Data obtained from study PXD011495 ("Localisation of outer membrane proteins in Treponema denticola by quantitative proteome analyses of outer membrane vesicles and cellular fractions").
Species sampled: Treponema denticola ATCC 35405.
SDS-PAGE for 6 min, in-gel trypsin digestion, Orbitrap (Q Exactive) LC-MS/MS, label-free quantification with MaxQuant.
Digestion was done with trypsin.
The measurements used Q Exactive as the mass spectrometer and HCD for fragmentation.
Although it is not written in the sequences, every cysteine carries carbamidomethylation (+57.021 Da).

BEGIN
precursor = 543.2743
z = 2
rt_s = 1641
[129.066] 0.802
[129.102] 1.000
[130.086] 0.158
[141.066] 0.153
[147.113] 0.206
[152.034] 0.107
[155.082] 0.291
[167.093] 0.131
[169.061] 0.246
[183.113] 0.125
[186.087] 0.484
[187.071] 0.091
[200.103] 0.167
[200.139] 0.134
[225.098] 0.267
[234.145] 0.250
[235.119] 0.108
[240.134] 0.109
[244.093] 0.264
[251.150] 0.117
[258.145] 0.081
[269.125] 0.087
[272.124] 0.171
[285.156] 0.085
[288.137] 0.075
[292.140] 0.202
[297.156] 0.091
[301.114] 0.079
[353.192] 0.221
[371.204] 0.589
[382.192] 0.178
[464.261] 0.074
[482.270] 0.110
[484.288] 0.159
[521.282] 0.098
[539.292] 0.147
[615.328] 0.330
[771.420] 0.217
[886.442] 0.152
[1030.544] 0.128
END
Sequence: AGADGVMIHSK
How sure: very high
Mods: none | Formula: C45H76N14O15S | Intensity explained: 59% | Cleavages seen: 8 of 10 | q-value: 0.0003 | Measured neutral mass: 1084.534 Da | Residues whose order the peaks leave open: A1-G2, G5-V6
What each peak is: y1+ 147.11 | y2+ 234.15 | y3+ 371.20 | y4+ 484.29 | y5+ 615.33 | y7+ 771.42 | y8+ 886.44 | b2+ 129.07 | b3+ 200.10 | y1-H2O+ 129.10 | y1-NH3+ 130.09 | y3-H2O+ 353.19 | int(GAD) 244.09 | int(DGV) 272.12 | int(GVM) 288.14 | int(GADG) 301.11 | int(MIH) 382.19